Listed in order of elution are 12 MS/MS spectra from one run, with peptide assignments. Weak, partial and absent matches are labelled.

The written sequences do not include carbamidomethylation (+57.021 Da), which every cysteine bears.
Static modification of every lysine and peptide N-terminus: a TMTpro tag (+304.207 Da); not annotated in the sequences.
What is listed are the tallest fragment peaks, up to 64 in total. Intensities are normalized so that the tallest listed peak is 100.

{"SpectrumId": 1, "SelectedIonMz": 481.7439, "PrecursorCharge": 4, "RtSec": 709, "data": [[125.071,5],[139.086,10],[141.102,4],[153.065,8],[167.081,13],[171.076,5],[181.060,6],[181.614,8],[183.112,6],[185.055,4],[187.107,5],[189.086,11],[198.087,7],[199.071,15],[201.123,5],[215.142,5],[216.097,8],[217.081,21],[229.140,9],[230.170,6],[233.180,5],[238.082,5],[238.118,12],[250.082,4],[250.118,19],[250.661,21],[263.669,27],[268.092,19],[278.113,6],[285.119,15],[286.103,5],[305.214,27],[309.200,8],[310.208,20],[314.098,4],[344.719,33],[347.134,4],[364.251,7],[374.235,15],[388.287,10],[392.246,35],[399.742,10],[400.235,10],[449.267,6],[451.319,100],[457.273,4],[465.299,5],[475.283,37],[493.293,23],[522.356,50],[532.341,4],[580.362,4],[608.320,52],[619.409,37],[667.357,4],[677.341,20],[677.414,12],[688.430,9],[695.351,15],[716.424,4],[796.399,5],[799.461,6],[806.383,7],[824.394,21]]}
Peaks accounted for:
* 451.32 = y_1 +K
* 522.36 = y_2 +A
* 619.41 = y_3 +P
* 310.21 = y_3^2
* 392.25 = b_1 +S
* 493.29 = b_2 +T
* 608.32 = b_3 +D
* 695.35 = b_4 +S
* 824.39 = b_5 +E
* 688.43 = y_4-98
* 344.72 = y_4-98^2
* 475.28 = b_2-18
* 677.34 = b_4-18
* 806.38 = b_5-18
* 364.25 = a_1
* 465.30 = a_2
* 667.36 = a_4
* 796.40 = a_5
* 187.11 = int VS
* 189.09 = int TD-28
* 198.09 = int SQ-18
* 199.07 = int TD-18
* 216.10 = int SQ
* 217.08 = int TD
* 305.21 = intact tag
Rank 1: STDSEVSQS[+79.9663]PAK
Certainty: 0.95
Alternative assignments: none in contention
Modified residues: phosphorylation on S9 | Molecular formula: C65[13C]14H133N16[15N]4O32P | Share of listed intensity explained: 63% | From protein: CCR4-NOT transcription complex subunit 3 (CNOT3, O75175) | Protein positions: 291-302 | Measured neutral mass: 1922.946 Da

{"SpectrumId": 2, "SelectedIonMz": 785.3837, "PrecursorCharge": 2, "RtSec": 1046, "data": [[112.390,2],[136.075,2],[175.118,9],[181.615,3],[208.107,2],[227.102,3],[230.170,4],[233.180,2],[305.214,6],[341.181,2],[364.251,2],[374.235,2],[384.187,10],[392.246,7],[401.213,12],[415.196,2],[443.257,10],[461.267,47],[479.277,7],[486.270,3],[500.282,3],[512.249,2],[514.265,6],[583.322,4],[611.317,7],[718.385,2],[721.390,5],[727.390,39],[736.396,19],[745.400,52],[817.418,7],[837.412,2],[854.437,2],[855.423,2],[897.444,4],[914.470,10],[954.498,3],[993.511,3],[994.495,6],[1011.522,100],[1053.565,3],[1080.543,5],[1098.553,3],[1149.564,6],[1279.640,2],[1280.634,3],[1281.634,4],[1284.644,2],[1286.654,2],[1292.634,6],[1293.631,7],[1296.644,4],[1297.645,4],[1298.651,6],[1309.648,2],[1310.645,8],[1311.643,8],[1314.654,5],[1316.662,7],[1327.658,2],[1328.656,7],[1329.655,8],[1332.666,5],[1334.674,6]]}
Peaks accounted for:
* 175.12 = y_1 +R
* 401.21 = y_3 +PE
* 500.28 = y_4 +V
* 817.42 = y_7 +PGY
* 914.47 = y_8 +P
* 1011.52 = y_9 +P
* 392.25 = b_1 +S
* 384.19 = y_3-17
* 897.44 = y_8-17
* 993.51 = y_9-18
* 994.50 = y_9-17
* 1080.54 = y_10-98
* 461.27 = b_2-98
* 364.25 = a_1
* 736.40 = precursor-98^2
* 227.10 = int PE
* 415.20 = int PPGY
* 512.25 = int PPPGY
* 514.27 = int PPGYV
* 611.32 = int PPPGYV
* 136.08 = immonium Y
* 305.21 = intact tag
Rank 1: SS[+79.9663]PPPGYVPER
Certainty: 0.95
Alternative assignments: none in contention
Modified residues: phosphorylation on S2 | Molecular formula: C61[13C]7H106N15[15N]2O23P | Share of listed intensity explained: 51% | From protein: Mitogen-activated protein kinase kinase kinase 3 (MAP3K3, Q99759) | Protein positions: 175-185 | Measured neutral mass: 1568.753 Da

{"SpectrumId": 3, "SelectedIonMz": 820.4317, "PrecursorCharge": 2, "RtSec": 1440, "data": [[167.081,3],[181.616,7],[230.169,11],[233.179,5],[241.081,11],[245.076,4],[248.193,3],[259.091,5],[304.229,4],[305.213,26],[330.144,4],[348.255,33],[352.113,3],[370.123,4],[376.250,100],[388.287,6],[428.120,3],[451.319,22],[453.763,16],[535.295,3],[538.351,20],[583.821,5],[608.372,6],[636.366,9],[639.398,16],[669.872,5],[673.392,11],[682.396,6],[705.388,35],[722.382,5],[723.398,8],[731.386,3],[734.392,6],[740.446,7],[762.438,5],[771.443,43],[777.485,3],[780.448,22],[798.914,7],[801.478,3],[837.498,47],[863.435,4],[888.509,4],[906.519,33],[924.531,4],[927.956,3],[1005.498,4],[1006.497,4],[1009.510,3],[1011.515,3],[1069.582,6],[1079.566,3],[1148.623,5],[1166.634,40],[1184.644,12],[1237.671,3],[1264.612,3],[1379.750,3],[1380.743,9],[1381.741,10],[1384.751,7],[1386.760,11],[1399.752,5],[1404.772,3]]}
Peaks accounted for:
* 451.32 = y_1 +K
* 538.35 = y_2 +S
* 639.40 = y_3 +T
* 740.45 = y_4 +T
* 837.50 = y_5 +P
* 1264.61 = y_8 +PYS[+79.9663]
* 376.25 = b_1 +A
* 636.37 = b_3 +PY
* 906.52 = y_6-98
* 453.76 = y_6-98^2
* 1069.58 = y_7-98
* 535.30 = y_7-98^2
* 1166.63 = y_8-98
* 583.82 = y_8-98^2
* 705.39 = b_4-98
* 348.26 = a_1
* 608.37 = a_3
* 771.44 = precursor-98^2
* 428.12 = int PYS[+79.9663]
* 305.21 = intact tag
Rank 1: APYS[+79.9663]PTTSK
Certainty: 0.99
Alternative assignments: none in contention
Modified residues: phosphorylation on S4 | Molecular formula: C58[13C]14H117N12[15N]4O24P | Share of listed intensity explained: 65% | From protein: Deubiquitinating protein VCPIP1 (VCPIP1, Q96JH7) | Protein positions: 765-773 | Measured neutral mass: 1638.849 Da

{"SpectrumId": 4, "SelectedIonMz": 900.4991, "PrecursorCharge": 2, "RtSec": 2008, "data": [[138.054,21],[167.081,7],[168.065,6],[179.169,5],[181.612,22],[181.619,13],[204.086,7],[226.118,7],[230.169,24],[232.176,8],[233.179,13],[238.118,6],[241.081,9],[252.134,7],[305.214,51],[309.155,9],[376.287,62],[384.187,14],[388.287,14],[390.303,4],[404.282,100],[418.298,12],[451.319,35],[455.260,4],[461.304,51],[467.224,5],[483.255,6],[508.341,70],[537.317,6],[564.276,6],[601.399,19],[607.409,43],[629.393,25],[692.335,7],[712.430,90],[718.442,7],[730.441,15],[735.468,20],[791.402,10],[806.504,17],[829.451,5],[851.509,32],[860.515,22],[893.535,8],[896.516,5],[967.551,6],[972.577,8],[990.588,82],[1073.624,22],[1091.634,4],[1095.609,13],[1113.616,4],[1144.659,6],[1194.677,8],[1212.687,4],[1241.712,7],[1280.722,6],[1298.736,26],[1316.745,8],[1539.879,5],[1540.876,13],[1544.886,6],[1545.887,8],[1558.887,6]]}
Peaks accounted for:
* 451.32 = y_1 +K
* 508.34 = y_2 +G
* 607.41 = y_3 +V
* 735.47 = y_4 +Q
* 806.50 = y_5 +A
* 893.54 = y_6 +S
* 990.59 = y_7 +P
* 404.28 = b_1 +V
* 461.30 = b_2 +G
* 629.39 = b_4 +PA
* 718.44 = y_4-17
* 972.58 = y_7-18
* 1073.62 = y_8-98
* 537.32 = y_8-98^2
* 1144.66 = y_9-98
* 1241.71 = y_10-98
* 1298.74 = y_11-98
* 712.43 = b_5-98
* 896.52 = b_7-98
* 967.55 = b_8-98
* 1095.61 = b_9-98
* 1194.68 = b_10-98
* 376.29 = a_1
* 601.40 = a_4
* 851.51 = precursor-98^2
* 226.12 = int GPA
* 384.19 = int PSAQ
* 483.26 = int PSAQV
* 305.21 = intact tag
Rank 1: VGPAT[+79.9663]PSAQVGK
Certainty: 0.98
Alternative assignments: none in contention
Modified residues: phosphorylation on T5 | Molecular formula: C64[13C]14H133N16[15N]4O25P | Share of listed intensity explained: 72% | From protein: Treacle protein (TCOF1, Q13428) | Protein positions: 529-540 | Measured neutral mass: 1798.984 Da

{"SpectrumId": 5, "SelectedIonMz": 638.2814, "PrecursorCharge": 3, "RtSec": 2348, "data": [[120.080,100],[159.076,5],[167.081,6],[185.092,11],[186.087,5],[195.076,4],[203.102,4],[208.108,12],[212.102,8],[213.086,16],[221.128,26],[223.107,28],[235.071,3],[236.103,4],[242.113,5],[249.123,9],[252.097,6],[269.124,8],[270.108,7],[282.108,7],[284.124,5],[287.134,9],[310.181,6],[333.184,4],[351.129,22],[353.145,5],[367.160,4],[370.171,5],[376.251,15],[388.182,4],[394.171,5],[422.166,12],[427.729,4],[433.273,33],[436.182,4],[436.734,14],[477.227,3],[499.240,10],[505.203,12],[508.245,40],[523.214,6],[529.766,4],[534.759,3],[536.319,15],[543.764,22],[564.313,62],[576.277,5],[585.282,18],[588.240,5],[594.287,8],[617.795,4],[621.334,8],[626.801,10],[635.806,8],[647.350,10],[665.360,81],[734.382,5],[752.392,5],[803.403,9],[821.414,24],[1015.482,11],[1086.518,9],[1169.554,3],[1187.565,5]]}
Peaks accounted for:
* 223.11 = y_2 +FG
* 376.25 = b_1 +A
* 433.27 = b_2 +G
* 564.31 = b_3 +M
* 665.36 = b_4 +T
* 752.39 = b_5 +S
* 647.35 = b_4-18
* 734.38 = b_5-18
* 821.41 = b_6-98
* 536.32 = a_3
* 159.08 = int TG
* 185.09 = int PD-28
* 186.09 = int GQ
* 203.10 = int TT
* 213.09 = int PD
* 221.13 = int TF-28
* 249.12 = int TF
* 269.12 = int TGQ-18
* 284.12 = int PDA
* 287.13 = int TGQ
* 388.18 = int TTGQ
* 120.08 = immonium F
Rank 1: AGMTSS[+79.9663]PDATTGQTFG
Certainty: 0.80
Alternative assignments: other, 0.20
Measured neutral mass: 1911.822 Da

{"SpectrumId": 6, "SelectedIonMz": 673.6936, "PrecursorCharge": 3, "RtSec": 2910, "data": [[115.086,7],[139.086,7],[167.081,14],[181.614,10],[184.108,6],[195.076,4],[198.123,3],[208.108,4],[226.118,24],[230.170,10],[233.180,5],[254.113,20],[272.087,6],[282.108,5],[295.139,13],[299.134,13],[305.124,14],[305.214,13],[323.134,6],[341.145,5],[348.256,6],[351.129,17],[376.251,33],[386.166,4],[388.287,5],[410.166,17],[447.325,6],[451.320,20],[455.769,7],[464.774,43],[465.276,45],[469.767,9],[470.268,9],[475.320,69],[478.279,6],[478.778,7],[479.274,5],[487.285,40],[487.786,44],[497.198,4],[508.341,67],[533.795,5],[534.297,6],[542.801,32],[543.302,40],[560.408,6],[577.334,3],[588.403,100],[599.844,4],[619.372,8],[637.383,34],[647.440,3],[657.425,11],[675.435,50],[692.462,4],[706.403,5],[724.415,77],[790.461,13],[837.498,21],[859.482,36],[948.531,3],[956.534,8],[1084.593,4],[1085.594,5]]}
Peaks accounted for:
* 451.32 = y_1 +K
* 508.34 = y_2 +G
* 637.38 = y_3 +E
* 724.42 = y_4 +S
* 837.50 = y_5 +L
* 376.25 = b_1 +A
* 475.32 = b_2 +V
* 588.40 = b_3 +L
* 675.44 = b_4 +S
* 790.46 = b_5 +D
* 619.37 = y_3-18
* 706.40 = y_4-18
* 948.53 = y_6-17
* 657.43 = b_4-18
* 859.48 = b_6-98
* 956.53 = b_7-98
* 1084.59 = b_8-98
* 348.26 = a_1
* 447.33 = a_2
* 560.41 = a_3
* 647.44 = a_4
* 198.12 = int PQ-28
* 226.12 = int PQ
* 305.21 = intact tag
Rank 1: AVLSDS[+79.9663]PQLSEGK
Certainty: 0.99
Alternative assignments: none in contention
Modified residues: phosphorylation on S6 | Molecular formula: C72[13C]14H146N17[15N]4O31P | Share of listed intensity explained: 55% | From protein: HAUS augmin-like complex subunit 6 (HAUS6, Q7Z4H7) | Protein positions: 547-559 | Measured neutral mass: 2018.059 Da

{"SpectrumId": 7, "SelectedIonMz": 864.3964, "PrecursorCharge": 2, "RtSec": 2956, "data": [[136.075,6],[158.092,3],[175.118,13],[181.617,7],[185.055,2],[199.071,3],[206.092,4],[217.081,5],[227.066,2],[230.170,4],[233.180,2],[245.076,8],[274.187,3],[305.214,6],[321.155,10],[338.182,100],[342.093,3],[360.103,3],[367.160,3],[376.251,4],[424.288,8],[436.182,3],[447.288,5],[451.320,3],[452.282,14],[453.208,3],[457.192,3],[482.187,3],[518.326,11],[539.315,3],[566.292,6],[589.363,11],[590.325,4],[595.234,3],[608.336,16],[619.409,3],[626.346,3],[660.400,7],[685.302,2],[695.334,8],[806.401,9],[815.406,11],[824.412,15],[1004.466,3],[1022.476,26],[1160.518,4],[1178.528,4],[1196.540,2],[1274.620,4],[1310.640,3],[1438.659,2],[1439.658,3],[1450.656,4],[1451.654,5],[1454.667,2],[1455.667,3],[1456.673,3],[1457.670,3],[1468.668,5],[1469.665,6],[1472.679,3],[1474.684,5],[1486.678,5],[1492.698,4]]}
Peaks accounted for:
* 175.12 = y_1 +R
* 338.18 = y_2 +Y
* 453.21 = y_3 +D
* 566.29 = y_4 +L
* 695.33 = y_5 +E
* 1022.48 = y_8 +PTE
* 452.28 = b_1 +F
* 539.32 = b_2 +S
* 158.09 = y_1-17
* 321.16 = y_2-17
* 436.18 = y_3-17
* 1004.47 = y_8-18
* 1178.53 = y_10-98
* 608.34 = b_3-98
* 424.29 = a_1
* 815.41 = precursor-98^2
* 457.19 = int PTEE
* 685.30 = int PTEELD
* 136.08 = immonium Y
* 305.21 = intact tag
Rank 1: FSS[+79.9663]PTEELDYR
Certainty: 0.98
Alternative assignments: none in contention
Modified residues: phosphorylation on S3 | Molecular formula: C67[13C]7H112N15[15N]2O28P | Share of listed intensity explained: 56% | From protein: Transforming acidic coiled-coil-containing protein 2 (TACC2, O95359) | Protein positions: 2510-2520 | Measured neutral mass: 1726.778 Da

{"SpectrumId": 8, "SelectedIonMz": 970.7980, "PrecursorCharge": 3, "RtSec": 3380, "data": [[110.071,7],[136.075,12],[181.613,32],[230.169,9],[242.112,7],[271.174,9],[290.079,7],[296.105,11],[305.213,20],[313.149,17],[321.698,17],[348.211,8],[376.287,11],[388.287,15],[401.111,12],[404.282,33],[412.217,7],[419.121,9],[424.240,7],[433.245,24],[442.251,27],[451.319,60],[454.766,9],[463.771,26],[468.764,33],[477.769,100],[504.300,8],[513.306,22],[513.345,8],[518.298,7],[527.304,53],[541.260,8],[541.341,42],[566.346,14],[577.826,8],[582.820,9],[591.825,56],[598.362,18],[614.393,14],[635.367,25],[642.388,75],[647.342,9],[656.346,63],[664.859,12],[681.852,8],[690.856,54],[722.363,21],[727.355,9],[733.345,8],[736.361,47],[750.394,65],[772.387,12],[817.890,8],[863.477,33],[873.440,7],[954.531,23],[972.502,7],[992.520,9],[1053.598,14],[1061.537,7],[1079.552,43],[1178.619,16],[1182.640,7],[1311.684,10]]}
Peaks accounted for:
* 451.32 = y_1 +K
* 566.35 = y_2 +D
* 733.35 = y_3 +S[+79.9663]
* 404.28 = b_1 +V
* 541.34 = b_2 +H
* 271.17 = b_2^2
* 642.39 = b_3 +T
* 321.70 = b_3^2
* 442.25 = b_6^2 +PSG
* 954.53 = b_7 +A
* 477.77 = b_7^2
* 1053.60 = b_8 +V
* 527.30 = b_8^2
* 1182.64 = b_9 +E
* 591.83 = b_9^2
* 1311.68 = b_10 +E
* 656.35 = b_10^2
* 736.36 = b_11^2 +C
* 817.89 = b_12^2 +Y
* 635.37 = y_3-98
* 750.39 = y_4-98
* 863.48 = y_5-98
* 992.52 = y_6-98
* 1079.55 = y_7-98
* 1178.62 = y_8-98
* 433.25 = b_6-18^2
* 468.76 = b_7-18^2
* 518.30 = b_8-18^2
* 582.82 = b_9-18^2
* 647.34 = b_10-18^2
* 727.36 = b_11-18^2
* 376.29 = a_1
* 513.35 = a_2
* 614.39 = a_3
* 242.11 = int PSG
* 290.08 = int EC
* 313.15 = int PSGA
* 401.11 = int EEC-18
* 412.22 = int PSGAV
* 419.12 = int EEC
* 541.26 = int PSGAVE
* 110.07 = immonium H
* 136.08 = immonium Y
* 305.21 = intact tag
Rank 1: VHTPSGAVEECYVSELDS[+79.9663]DK
Certainty: 0.99
Alternative assignments: none in contention
Modified residues: phosphorylation on S18 | Molecular formula: C109[13C]14H195N26[15N]4O46PS | Share of listed intensity explained: 78% | From protein: Filamin-C (FLNC, Q14315) | Protein positions: 2444-2463 | Measured neutral mass: 2909.372 Da

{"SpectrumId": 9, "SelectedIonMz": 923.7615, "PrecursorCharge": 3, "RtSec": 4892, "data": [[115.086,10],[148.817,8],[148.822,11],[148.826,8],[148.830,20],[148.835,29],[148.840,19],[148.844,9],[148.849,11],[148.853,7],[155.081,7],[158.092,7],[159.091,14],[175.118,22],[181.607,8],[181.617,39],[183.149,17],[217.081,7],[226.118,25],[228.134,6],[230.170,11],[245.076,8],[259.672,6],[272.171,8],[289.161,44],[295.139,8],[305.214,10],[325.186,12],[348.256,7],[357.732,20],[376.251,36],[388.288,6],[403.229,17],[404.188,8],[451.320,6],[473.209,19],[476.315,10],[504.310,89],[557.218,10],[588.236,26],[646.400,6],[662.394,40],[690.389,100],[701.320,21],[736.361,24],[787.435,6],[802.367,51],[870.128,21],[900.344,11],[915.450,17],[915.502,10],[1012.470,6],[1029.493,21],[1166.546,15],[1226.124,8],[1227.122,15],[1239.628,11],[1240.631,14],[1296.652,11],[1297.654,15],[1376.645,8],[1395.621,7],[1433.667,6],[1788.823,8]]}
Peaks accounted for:
* 175.12 = y_1 +R
* 289.16 = y_3 +GG
* 404.19 = y_4 +D
* 900.34 = y_8
* 376.25 = b_1 +A
* 504.31 = b_2 +Q
* 690.39 = b_3 +W
* 787.44 = b_4 +P
* 915.50 = b_5 +Q
* 158.09 = y_1-17
* 473.21 = y_5-98
* 588.24 = y_6-98
* 701.32 = y_7-98
* 802.37 = y_8-98
* 915.45 = y_9-98
* 1029.49 = y_10-98
* 1239.63 = y_12-98
* 1296.65 = y_13-98
* 348.26 = a_1
* 476.32 = a_2
* 662.39 = a_3
* 155.08 = int GP
* 217.08 = int SE
* 226.12 = int PQ
* 228.13 = int LN
* 245.08 = int ED
* 325.19 = int PLN
* 557.22 = int PQSED
* 159.09 = immonium W
* 305.21 = intact tag
* 1240.63 = y_12-98 isotope
* 1297.65 = y_13-98 isotope
Rank 1: AQWPQSEDEGPLNLTLDS[+79.9663]DGGR
Certainty: 0.99
Alternative assignments: none in contention
Modified residues: phosphorylation on S18 | Molecular formula: C108[13C]7H179N30[15N]2O45P | Share of listed intensity explained: 63% | From protein: Isoform 3 of Protein Wiz (WIZ, O95785-3) | Protein positions: 201-222 | Measured neutral mass: 2768.263 Da

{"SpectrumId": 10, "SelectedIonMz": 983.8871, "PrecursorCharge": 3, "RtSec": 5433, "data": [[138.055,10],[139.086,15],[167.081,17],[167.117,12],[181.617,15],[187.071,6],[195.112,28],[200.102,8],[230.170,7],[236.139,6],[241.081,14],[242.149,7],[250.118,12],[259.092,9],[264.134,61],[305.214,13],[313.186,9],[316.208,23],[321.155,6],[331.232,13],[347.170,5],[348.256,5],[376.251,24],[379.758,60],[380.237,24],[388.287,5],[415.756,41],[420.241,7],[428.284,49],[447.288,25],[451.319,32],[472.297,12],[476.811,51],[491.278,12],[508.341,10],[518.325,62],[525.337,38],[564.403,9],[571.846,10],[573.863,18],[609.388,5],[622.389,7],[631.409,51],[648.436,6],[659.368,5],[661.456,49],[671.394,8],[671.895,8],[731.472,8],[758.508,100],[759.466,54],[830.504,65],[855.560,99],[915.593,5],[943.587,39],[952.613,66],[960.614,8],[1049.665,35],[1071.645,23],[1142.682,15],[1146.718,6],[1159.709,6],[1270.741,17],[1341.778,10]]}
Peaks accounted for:
* 451.32 = y_1 +K
* 564.40 = y_2 +L
* 661.46 = y_3 +P
* 331.23 = y_3^2
* 758.51 = y_4 +P
* 379.76 = y_4^2
* 855.56 = y_5 +P
* 428.28 = y_5^2
* 952.61 = y_6 +P
* 476.81 = y_6^2
* 1049.67 = y_7 +P
* 525.34 = y_7^2
* 1146.72 = y_8 +P
* 573.86 = y_8^2
* 622.39 = y_9^2 +P
* 376.25 = b_1 +A
* 447.29 = b_2 +A
* 518.33 = b_3 +A
* 631.41 = b_4 +L
* 759.47 = b_5 +Q
* 830.50 = b_6 +A
* 943.59 = b_7 +L
* 1071.65 = b_8 +Q
* 1142.68 = b_9 +A
* 1270.74 = b_10 +Q
* 1341.78 = b_11 +A
* 348.26 = a_1
* 731.47 = a_5
* 915.59 = a_7
* 167.12 = int PP-28
* 195.11 = int PP
* 200.10 = int QA
* 242.15 = int LQ
* 313.19 = int ALQ
* 305.21 = intact tag
Rank 1: AAALQALQAQAPTS[+79.9663]PPPPPPPLK
Certainty: 0.85
Alternative assignments: AAALQALQAQAPT[+79.9663]SPPPPPPPLK, 0.15
Same sequence; the site is what is uncertain.
Modified residues: phosphorylation on S14 | Molecular formula: C120[13C]14H220N29[15N]4O38P | Share of listed intensity explained: 75% | From protein: Zinc finger protein 579 (ZNF579, Q8NAF0) | Protein positions: 470-492 | Measured neutral mass: 2948.639 Da

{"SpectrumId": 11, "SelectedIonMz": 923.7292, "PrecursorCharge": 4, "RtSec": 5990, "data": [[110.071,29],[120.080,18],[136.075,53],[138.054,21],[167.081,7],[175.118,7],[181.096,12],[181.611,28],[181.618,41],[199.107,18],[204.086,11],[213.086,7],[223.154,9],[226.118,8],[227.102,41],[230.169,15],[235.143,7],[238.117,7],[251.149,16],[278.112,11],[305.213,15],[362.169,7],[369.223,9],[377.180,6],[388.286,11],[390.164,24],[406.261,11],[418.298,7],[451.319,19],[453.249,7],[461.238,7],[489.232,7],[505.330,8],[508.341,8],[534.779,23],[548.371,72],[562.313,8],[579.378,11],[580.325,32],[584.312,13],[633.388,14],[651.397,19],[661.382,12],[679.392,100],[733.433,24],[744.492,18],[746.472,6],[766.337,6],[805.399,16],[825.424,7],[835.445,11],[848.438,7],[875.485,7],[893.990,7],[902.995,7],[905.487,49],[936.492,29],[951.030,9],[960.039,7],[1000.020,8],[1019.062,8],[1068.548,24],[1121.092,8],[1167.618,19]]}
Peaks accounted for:
* 451.32 = y_1 +K
* 548.37 = y_2 +P
* 744.49 = y_4 +PV
* 406.26 = b_1 +T
* 580.33 = b_3 +SS
* 679.39 = b_4 +V
* 905.49 = b_6 +PE
* 1068.55 = b_7 +Y
* 1167.62 = b_8 +V
* 893.99 = y_14-98^2
* 1019.06 = y_16-98^2
* 562.31 = b_3-18
* 661.38 = b_4-18
* 651.40 = a_4
* 199.11 = int PE-28
* 223.15 = int LH-28
* 227.10 = int PE
* 251.15 = int LH
* 278.11 = int YN
* 362.17 = int DFV
* 377.18 = int VYN
* 390.16 = int PEY
* 489.23 = int VPEY
* 766.34 = int PEYVYN
* 110.07 = immonium H
* 120.08 = immonium F
* 136.08 = immonium Y
* 305.21 = intact tag
Rank 1: TSSVPEYVYNLHLVENDFVGGRS[+79.9663]PVPK
Certainty: 0.90
Alternative assignments: none in contention
Modified residues: phosphorylation on S23 | Molecular formula: C152[13C]14H258N37[15N]4O51P | Share of listed intensity explained: 60% | From protein: Plakophilin-2 (PKP2, Q99959) | Protein positions: 80-106 | Measured neutral mass: 3690.888 Da

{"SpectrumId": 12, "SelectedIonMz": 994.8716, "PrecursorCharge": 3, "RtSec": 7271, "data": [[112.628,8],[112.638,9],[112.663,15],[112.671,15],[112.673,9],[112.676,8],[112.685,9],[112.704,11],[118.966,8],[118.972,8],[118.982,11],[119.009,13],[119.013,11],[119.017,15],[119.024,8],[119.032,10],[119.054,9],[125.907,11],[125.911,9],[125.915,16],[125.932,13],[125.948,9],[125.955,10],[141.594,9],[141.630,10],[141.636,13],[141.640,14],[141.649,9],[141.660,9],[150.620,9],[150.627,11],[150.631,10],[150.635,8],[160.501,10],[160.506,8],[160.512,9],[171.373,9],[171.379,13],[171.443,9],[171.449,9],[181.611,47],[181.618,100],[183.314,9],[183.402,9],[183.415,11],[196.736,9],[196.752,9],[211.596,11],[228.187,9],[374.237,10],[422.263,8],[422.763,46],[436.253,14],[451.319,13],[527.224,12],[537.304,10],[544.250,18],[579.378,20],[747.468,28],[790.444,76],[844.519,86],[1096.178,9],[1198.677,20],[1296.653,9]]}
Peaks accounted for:
* 451.32 = y_1 +K
* 579.38 = y_3 +GA
* 747.47 = y_5 +PA
* 374.24 = y_5^2
* 844.52 = y_6 +P
* 422.76 = y_6^2
* 436.25 = b_1 +M
* 537.30 = b_2 +T
* 1296.65 = b_9
* 790.44 = b_5-98
* 1198.68 = b_9-98
* 544.25 = int PNFNA
Rank 1: MTLGT[+79.9663]PPTLPNFNALSVPPAGAK
Certainty: 0.85
Alternative assignments: other, 0.15
Modified residues: phosphorylation on T5 | Molecular formula: C120[13C]14H219N28[15N]4O39PS | Share of listed intensity explained: 35% | From protein: SCY1-like protein 2 (SCYL2, Q6P3W7) | Protein positions: 806-828 | Measured neutral mass: 2981.593 Da

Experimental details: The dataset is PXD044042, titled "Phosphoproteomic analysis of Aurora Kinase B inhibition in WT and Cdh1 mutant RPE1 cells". The sample is from Homo sapiens. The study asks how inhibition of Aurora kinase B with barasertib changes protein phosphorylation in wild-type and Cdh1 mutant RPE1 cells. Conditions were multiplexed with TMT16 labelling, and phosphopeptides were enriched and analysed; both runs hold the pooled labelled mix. Recorded for this sample: strain: RPE1; material: cells; tmt mix: wild type and Cdh1 mutant, barasertib and untreated. Enzyme: trypsin. Fragmentation by HCD; spectra measured on Orbitrap Eclipse.